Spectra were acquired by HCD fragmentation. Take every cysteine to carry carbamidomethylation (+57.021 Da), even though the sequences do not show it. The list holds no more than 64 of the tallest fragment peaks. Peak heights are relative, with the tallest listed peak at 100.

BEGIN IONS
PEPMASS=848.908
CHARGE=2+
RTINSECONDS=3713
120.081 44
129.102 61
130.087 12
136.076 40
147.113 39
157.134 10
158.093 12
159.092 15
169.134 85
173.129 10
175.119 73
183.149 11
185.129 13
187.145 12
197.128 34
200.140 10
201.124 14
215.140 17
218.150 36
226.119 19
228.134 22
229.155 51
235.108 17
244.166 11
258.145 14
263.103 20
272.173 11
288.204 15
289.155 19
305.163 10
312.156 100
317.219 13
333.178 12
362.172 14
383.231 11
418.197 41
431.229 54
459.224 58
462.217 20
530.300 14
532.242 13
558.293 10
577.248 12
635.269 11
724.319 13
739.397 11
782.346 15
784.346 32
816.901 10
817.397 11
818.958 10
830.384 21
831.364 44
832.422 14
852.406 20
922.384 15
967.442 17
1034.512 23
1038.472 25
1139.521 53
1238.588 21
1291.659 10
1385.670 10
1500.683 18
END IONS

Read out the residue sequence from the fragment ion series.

Precursor at m/z 848.908 and 2+, hence neutral mass 1695.801 Da.

y series, C-terminal residue first, counted from water plus a proton (19.018):
y1 147.113: +128.095 = K
y2 218.150: +71.037 = A
y3 333.178: +115.028 = maybe D
y4 462.217: +129.039 = E
y5 577.248: +115.031 = D
y6 724.319: +147.071 = F
y7 852.406: +128.087 = K
y8 967.442: +115.036 = D
y9 1038.472: +71.030 = A
y10 1139.521: +101.049 = T
y11 1238.588: +99.067 = V
y12 1385.670: +147.082 = F
y13 1500.683: +115.013 = D
Subtracting the last y ion from MH+: 196.13 = maybe P + V; order not shown

b ions in order from the N-terminus, measured from a proton (1.007):
b2 197.128: +196.121 = maybe P + V; order not shown
b3 312.156: +115.028 = D
b4 459.224: +147.068 = F
b5 558.293: +99.069 = V

The steps fix <196.121>DFVTADKFDE<115.028>AK, where a mass stands for residues that they leave open.

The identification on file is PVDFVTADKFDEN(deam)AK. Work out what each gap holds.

Gap 196.121 -> PV (196.121)
Gap 115.028 -> N(deam) (115.027)
Whole peptide: calculated 1695.799 Da, measured 1695.801.

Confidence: 0.99
Peak assignments:
imm(F)	120.08
y1-H2O	129.10
y1-NH3	130.09
y1	147.11
a2	169.13
b2	197.13
y2-H2O	200.14
y2-NH3	201.12
y2	218.15
int(DF-CO)	235.11
int(DF)	263.10
b3	312.16
y3	333.18
int(VDF)	362.17
y7-NH3++	418.20
a4	431.23
b4	459.22
y4	462.22
a5	530.30
b5	558.29
y5	577.25
y6	724.32
y7	852.41
y8	967.44
y9	1038.47
y10	1139.52
y11	1238.59
y12	1385.67
y13	1500.68